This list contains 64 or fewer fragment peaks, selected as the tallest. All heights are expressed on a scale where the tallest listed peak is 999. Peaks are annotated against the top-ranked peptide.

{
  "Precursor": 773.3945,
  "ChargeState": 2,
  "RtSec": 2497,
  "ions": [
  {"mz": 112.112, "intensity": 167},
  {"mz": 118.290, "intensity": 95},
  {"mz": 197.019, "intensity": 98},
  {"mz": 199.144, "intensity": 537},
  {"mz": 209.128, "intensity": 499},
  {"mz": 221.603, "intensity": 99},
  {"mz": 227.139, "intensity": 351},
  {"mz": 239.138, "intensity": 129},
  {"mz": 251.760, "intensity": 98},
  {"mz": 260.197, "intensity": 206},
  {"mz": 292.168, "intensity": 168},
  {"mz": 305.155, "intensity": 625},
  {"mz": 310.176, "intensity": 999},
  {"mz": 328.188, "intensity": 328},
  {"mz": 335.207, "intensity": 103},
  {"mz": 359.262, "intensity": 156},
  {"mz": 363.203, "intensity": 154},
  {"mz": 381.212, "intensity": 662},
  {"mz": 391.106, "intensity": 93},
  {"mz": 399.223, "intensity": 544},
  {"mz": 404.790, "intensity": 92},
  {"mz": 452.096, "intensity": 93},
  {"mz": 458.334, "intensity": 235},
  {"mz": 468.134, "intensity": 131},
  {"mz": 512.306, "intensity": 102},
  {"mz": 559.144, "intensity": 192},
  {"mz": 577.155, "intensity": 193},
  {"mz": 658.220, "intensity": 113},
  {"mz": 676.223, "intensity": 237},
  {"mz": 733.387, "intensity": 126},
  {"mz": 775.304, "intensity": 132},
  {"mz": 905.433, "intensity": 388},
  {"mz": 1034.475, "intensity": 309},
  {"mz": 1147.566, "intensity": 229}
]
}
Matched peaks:
- 112.112: a1
- 199.144: a2
- 209.128: b2-H2O
- 227.139: b2
- 260.197: y2
- 310.176: b3-H2O
- 328.188: b3
- 359.262: y3
- 381.212: b4-H2O
- 399.223: b4
- 458.334: y4
- 512.306: b5
- 733.387: y6
- 905.433: y8
- 1034.475: y9
- 1147.566: y10
Peptide call: (+26)-ISTAIEGDC(cam)DVVLK [90%]
Modifications: an acetaldehyde adduct on the N-terminus and carbamidomethylation on C9; Explained intensity: 67%; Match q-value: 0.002; Protein match: Cystatin fetuin-A-type domain-containing protein (G3PUE6); Protein positions: 127-140; Precursor neutral mass: 1544.774 Da; Order not shown by the fragments: I1-S2, G7-D8, C9-D10, L13-K14

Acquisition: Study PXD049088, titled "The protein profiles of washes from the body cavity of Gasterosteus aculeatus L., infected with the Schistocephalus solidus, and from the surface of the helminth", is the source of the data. Organisms in this study: Gasterosteus aculeatus and Schistocephalus solidus. The digestion used trypsin. The instrument used was Q Exactive HF-X.